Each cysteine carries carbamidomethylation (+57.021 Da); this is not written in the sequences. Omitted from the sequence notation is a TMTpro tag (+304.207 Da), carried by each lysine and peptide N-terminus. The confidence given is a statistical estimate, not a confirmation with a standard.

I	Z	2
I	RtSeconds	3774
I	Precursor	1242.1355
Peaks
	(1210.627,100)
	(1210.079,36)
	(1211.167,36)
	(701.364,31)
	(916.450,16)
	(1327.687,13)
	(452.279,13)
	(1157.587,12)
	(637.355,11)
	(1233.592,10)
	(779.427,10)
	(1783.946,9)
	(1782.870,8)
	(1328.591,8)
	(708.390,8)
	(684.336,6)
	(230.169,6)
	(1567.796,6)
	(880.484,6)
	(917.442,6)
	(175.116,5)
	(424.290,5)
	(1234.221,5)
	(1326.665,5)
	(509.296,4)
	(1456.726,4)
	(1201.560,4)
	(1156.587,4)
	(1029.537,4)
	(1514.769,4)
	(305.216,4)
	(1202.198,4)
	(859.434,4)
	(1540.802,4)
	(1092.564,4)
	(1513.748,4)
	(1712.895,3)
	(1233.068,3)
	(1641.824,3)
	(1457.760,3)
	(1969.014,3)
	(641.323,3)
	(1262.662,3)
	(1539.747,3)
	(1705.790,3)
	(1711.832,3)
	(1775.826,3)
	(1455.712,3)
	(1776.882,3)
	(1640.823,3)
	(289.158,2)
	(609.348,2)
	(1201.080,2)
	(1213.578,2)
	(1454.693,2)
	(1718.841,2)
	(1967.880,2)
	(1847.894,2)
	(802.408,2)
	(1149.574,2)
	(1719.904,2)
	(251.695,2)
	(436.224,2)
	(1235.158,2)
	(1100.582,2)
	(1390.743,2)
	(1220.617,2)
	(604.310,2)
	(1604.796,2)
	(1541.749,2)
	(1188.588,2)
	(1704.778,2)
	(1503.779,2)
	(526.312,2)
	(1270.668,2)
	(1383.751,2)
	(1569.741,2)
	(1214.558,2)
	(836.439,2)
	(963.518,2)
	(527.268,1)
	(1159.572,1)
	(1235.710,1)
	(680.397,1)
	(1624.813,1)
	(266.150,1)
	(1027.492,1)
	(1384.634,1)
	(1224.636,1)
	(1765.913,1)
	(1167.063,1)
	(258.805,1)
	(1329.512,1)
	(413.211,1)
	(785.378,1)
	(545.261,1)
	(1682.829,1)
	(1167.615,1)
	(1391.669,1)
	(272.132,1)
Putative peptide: FGQAATM[Oxidation]EGIGAIGGTPPAFNR (confidence 0.90)
Intensity explained: 40%
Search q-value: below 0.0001
Stretches of unproven order: P18-A19
What each peak is: y6 701.364; y9 916.450; y14 1327.687; b1 452.279; y12 1157.587; b3 637.355; parent-NH3^2+ 1233.592; b5 779.427; b16 1782.870; b4 708.390; y6-NH3 684.336; b13 1567.796; b6 880.484; y1 175.116; a1 424.290; b10 1326.665; b2 509.296; y15 1456.726; y10 1029.537; y8 859.434; y17-CH4SO M+1 1641.824; y18 1775.826; y17-CH4SO 1640.823; y2 289.158; a3 609.348; b9 1213.578; b12 1454.693; y7 802.408; b9-CH4SO 1149.574; y3 436.224; y11 1100.582; y5 604.310; y13 1270.668; a4 680.397; b14 1624.813; b7 1027.492; internal-PPAF 413.211; y7-NH3 785.378; y2-NH3 272.132

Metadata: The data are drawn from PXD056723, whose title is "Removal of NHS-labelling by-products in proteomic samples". Species listed for the study: Homo sapiens and Bos taurus. The study develops a post-labelling treatment to reverse over-labelling of serine, threonine and tyrosine residues by NHS-ester isobaric (TMT) reagents, aiming to improve identification and quantitation. A BSA/casein digest was treated with methanol, ammonium hydroxide, hydroxylamine or methylamine, and TMTpro-labelled Expi293 human cell peptides were quenched with Tris, hydroxylamine or methylamine, then pooled and phospho-enriched to test compatibility with phosphopeptides. Recorded for this sample: strain: Expi293; material: cell line tryptic peptides; treatment: Tris quench. Digestion was done with trypsin. MS/MS on Orbitrap Ascend, fragmentation by HCD.